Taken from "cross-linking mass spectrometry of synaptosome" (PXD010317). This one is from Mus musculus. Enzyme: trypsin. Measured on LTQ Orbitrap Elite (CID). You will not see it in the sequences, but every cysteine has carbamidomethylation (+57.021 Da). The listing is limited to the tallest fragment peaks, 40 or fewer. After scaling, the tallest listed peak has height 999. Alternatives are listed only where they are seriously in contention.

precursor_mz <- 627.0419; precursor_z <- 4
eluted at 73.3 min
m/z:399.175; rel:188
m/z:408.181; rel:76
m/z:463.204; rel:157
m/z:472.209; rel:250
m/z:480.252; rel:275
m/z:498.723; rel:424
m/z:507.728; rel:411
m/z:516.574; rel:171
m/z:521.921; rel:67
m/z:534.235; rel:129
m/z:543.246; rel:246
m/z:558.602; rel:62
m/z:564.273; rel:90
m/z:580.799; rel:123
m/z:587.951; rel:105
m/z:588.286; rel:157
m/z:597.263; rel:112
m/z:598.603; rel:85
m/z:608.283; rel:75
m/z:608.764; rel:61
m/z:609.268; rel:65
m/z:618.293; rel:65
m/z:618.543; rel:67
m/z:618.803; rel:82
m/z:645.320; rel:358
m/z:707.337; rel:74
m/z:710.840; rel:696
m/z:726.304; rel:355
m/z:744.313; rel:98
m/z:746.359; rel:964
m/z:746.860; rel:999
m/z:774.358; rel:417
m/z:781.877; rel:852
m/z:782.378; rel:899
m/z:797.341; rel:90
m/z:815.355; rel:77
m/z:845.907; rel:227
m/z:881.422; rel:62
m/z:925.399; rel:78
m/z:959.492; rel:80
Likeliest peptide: EEREAEAQAAMEAN(+0.98)SEGSLTRPK
Assignment confidence: more likely than not
Observed mass: 2504.138 Da
Labelled peaks: y14++ isotope at 746.860; y14++ at 746.359; y15++ isotope at 782.378; y15++ at 781.877; y13++ at 710.840; b9-H2O++ at 498.723; b9++ at 507.728; y12++ at 645.320; b6-H2O at 726.304; b8++ at 472.209; b10++ at 543.246; y16++ at 845.907; b7-H2O++ at 399.175; b8-H2O++ at 463.204; y17+++ isotope at 588.286; y11++ at 580.799; b5-H2O at 597.263; y17+++ at 587.951; b6 at 744.313; y16+++ at 564.273; b7-H2O at 797.341; b8-H2O at 925.399; b7 at 815.355; b7++ at 408.181; b11++ isotope at 609.268; y17++ at 881.422; b11++ at 608.764